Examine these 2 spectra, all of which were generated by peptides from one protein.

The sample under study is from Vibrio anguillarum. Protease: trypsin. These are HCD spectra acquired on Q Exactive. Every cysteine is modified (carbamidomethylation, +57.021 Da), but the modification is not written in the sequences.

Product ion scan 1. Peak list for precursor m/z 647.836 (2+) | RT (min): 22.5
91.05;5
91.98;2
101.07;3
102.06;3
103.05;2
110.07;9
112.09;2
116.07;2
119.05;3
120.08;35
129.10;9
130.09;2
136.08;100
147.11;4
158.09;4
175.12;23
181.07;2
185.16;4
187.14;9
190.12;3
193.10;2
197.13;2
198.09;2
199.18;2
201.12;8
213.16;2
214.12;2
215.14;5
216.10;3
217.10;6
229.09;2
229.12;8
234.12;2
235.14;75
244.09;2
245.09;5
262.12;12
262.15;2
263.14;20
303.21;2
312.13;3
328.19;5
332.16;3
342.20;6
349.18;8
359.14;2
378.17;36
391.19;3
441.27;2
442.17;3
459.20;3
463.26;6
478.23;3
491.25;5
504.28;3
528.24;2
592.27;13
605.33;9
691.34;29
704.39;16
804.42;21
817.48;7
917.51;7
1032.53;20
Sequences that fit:
1) YVDLIVNESSR	near certain
Peak annotations:
ion	m/z
immonium E	102.06
immonium R-NH3	112.09
immonium Y	136.08
y1-NH3	158.09
y1	175.12
internal IV-CO	185.16
internal DL-CO	201.12
internal IV	213.16
internal VN	214.12
internal NE-CO	216.10
internal DL	229.12
a2	235.14
internal NE	244.09
y2	262.15
b2	263.14
internal VDL	328.19
y3-NH3	332.16
internal DLI	342.20
y3	349.18
b3	378.17
internal VDLI	441.27
a4	463.26
y4	478.23
b4	491.25
y5	592.27
y6	691.34
y7	804.42
y8	917.51
y9	1032.53

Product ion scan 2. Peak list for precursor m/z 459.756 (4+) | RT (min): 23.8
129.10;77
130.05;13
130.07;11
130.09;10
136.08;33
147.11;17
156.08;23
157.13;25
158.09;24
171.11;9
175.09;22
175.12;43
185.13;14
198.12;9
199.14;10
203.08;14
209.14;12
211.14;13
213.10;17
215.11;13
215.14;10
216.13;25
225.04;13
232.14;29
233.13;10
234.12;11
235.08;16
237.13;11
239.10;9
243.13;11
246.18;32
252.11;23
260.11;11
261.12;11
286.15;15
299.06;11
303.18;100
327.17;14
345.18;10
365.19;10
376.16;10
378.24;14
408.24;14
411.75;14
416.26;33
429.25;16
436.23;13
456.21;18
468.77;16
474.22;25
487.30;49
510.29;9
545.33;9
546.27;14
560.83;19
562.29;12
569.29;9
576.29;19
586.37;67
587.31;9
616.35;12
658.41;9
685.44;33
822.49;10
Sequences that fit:
1) SKEELEALNHVVAIAGR	near certain
Peak annotations:
ion	m/z
internal AL-CO	157.13
y1-NH3	158.09
internal VA	171.11
y1	175.12
internal AL	185.13
b2-H2O	198.12
internal VV	199.14
internal HV-CO	209.14
y2-NH3	215.11
internal EL-CO	215.14
b2	216.13
y2	232.14
internal HV	237.13
internal EL	243.13
internal NH	252.11
y3-NH3	286.15
y3	303.18
b3-H2O	327.17
b3	345.18
internal LNH	365.19
y8++	411.75
y4	416.26
internal ALNH	436.23
b4-H2O	456.21
y9++	468.77
b4	474.22
y5	487.30
y11++	560.83
b5-H2O	569.29
b10++	576.29
y6	586.37
b5	587.31
y12-H2O++	616.35
y7	685.44
y8	822.49

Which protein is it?
Lysine--tRNA ligase (lysS, A0ABD4QRE5).

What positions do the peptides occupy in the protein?
SKEELEALNHVVAIAGR (62-78), YVDLIVNESSR (170-180).

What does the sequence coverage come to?
They cover 5% of the protein, 28 of its 510 residues.